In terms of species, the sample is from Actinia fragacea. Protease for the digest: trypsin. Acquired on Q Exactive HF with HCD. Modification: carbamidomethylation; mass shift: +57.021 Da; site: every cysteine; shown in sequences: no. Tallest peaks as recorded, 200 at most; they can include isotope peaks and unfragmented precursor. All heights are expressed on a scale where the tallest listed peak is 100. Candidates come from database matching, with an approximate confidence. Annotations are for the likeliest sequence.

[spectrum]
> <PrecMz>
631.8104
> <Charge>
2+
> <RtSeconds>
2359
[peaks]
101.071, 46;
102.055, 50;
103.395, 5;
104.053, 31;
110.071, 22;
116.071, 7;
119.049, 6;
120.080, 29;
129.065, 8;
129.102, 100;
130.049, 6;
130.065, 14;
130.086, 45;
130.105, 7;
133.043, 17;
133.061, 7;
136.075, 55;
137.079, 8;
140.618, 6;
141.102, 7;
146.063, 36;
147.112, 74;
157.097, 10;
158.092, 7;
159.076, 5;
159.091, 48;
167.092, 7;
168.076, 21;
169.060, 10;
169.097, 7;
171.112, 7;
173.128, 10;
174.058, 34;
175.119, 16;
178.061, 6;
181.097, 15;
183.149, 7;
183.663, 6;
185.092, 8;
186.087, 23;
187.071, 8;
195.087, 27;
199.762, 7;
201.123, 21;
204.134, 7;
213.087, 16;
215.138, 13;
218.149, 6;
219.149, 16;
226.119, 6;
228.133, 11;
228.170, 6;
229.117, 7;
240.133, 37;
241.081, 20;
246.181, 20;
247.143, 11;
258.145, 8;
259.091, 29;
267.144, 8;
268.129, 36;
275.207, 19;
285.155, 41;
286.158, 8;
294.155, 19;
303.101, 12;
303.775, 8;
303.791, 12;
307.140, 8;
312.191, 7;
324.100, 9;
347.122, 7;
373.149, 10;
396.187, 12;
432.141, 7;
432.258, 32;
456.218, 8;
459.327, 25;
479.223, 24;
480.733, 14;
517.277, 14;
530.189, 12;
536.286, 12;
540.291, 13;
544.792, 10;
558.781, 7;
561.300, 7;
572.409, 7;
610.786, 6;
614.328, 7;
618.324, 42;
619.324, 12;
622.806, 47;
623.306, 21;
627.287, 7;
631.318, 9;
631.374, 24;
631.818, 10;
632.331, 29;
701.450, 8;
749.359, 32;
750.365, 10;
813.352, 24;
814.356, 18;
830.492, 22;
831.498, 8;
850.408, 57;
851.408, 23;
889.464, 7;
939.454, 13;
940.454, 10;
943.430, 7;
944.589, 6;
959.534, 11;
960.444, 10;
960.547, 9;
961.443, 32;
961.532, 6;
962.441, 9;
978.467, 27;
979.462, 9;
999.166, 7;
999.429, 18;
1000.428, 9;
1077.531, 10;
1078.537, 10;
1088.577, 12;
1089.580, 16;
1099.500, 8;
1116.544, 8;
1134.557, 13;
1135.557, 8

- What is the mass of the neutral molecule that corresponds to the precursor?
  Mass (neutral) 1261.606 Da, computed as (m/z − 1.00728) × 2.

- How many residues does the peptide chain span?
  Peptide length = 11 residues.

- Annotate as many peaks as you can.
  {"129.102": "y1-H2O+", "147.112": "y1+", "850.408": "y7+", "102.055": "E immonium", "159.091": "W immonium", "622.806": "parent-H2O++", "101.071": "a1+", "130.086": "y1-NH3+", "618.324": "y5+", "285.155": "b3+", "268.129": "b3-NH3+", "961.443": "y8-NH3+", "749.359": "y6+", "432.258": "y3+", "104.053": "M immonium", "978.467": "y8+", "813.352": "b8-H2O+", "851.408": "y7+ iso1", "186.087": "b2+", "623.306": "parent-H2O++ iso1", "168.076": "b2-H2O+", "246.181": "y2+", "999.429": "b9-H2O+", "814.356": "b8-H2O+ iso1", "480.733": "y8-H2O++", "1134.557": "y10+", "619.324": "y5+ iso1", "396.187": "b4-NH3+", "228.133": "internal-VQ", "373.149": "internal-GEW", "1077.531": "y9+", "169.060": "b2-NH3+", "750.365": "y6+ iso1", "1078.537": "y9+ iso1", "157.097": "internal-GV", "1000.428": "b9-H2O+ iso1", "962.441": "y8-NH3+ iso1", "979.462": "y8+ iso1", "1135.557": "y10+ iso1", "286.158": "b3+ iso1", "267.144": "b3-H2O+", "187.071": "internal-GE", "1116.544": "y10-H2O+", "158.092": "a2+", "627.287": "b6-H2O+", "561.300": "y4+", "558.781": "y10-H2O++", "228.170": "y2-H2O+", "159.076": "internal-GE-CO"}

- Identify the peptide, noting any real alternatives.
  #1 QGVQTMGEWVK (confidence 0.99)

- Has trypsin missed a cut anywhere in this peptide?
  It has none.

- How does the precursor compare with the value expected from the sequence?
  Referenced to the computed m/z of 631.8135, the error is -5.0 ppm.

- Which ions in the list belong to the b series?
  b2 and b3.